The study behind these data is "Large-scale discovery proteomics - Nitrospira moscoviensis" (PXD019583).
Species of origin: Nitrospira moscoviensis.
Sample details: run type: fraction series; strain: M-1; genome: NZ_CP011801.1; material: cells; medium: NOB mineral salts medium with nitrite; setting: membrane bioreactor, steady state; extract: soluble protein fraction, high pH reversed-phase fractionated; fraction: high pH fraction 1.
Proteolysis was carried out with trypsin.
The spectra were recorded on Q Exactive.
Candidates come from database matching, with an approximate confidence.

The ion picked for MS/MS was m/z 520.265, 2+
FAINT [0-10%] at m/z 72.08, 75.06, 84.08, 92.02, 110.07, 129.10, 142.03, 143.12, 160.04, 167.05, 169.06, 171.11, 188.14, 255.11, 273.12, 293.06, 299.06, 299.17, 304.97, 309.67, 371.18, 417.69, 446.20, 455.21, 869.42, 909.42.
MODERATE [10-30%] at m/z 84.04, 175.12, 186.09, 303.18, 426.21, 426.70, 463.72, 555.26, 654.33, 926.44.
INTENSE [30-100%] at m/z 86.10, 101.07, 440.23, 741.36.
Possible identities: {"IGQSVDHQR": 0.99}
Modifications: none
Monoisotopic mass: 1038.5207 Da
Intensity explained: 82%
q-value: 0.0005
From protein: Ribonuclease G (rng, A0A0K2G8M1)
Location: 444-452
Labelled peaks: 175.12 y1 | 303.18 y2 | 440.23 y3 | 555.26 y4 | 654.33 y5 | 741.36 y6 | 371.18 y6(2+) | 869.42 y7 | 926.44 y8 | 463.72 y8(2+) | 171.11 b2 | 299.17 b3 | 426.21 y7-18(2+) | 426.70 y7-17(2+) | 909.42 y8-17 | 455.21 y8-17(2+) | 143.12 a2 | 186.09 GQ internal | 255.11 GQS-18 internal | 273.12 GQS internal | 72.08 immonium V | 84.04 immonium Q-17 | 86.10 immonium L/I | 101.07 immonium Q | 110.07 immonium H